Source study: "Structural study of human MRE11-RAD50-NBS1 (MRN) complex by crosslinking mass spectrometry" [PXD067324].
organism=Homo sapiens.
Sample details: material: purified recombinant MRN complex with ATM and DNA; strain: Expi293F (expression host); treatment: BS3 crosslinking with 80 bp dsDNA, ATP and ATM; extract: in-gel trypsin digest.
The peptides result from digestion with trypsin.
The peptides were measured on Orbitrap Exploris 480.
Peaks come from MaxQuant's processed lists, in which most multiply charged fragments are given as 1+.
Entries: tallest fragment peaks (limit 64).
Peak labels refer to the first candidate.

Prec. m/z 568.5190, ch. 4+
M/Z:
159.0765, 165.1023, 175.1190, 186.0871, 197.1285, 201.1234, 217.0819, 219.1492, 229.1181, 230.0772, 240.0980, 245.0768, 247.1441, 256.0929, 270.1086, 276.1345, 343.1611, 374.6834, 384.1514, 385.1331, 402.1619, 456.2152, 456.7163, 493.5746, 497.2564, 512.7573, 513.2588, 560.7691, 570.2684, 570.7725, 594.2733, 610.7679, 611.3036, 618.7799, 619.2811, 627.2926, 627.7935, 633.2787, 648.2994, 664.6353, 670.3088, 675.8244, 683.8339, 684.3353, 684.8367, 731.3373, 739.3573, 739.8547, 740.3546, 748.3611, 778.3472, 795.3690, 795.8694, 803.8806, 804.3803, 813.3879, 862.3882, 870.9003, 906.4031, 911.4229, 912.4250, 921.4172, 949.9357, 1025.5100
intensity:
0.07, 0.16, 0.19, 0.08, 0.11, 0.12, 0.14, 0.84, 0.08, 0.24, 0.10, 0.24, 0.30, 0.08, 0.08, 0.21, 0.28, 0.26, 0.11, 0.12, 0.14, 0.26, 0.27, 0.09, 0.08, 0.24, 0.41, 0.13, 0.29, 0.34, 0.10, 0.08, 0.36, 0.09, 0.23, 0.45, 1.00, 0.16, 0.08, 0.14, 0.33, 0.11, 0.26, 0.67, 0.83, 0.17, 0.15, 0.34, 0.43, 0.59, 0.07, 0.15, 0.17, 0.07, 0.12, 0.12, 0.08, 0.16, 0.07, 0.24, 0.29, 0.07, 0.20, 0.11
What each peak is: 175.1190 -> y1; 219.1492 -> a2; 247.1441 -> b2; 343.1611 -> internal-LND; 374.6834 -> y5++; 402.1619 -> internal-QGTD; 456.2152 -> y6++; 456.7163 -> y6++ iso1; 497.2564 -> y3; 512.7573 -> y7++; 570.2684 -> y8++; 570.7725 -> y8++ iso1; 594.2733 -> y4-NH3; 611.3036 -> y4; 618.7799 -> y9-NH3++; 627.2926 -> y9++; 648.2994 -> b6; 683.8339 -> y10++; 731.3373 -> y5-NH3; 739.3573 -> y11-NH3++; 748.3611 -> y5; 911.4229 -> y6
Proposed peptide: VFQGTDEQLNDLYHNH(+57.02)QR
Confidence: 75%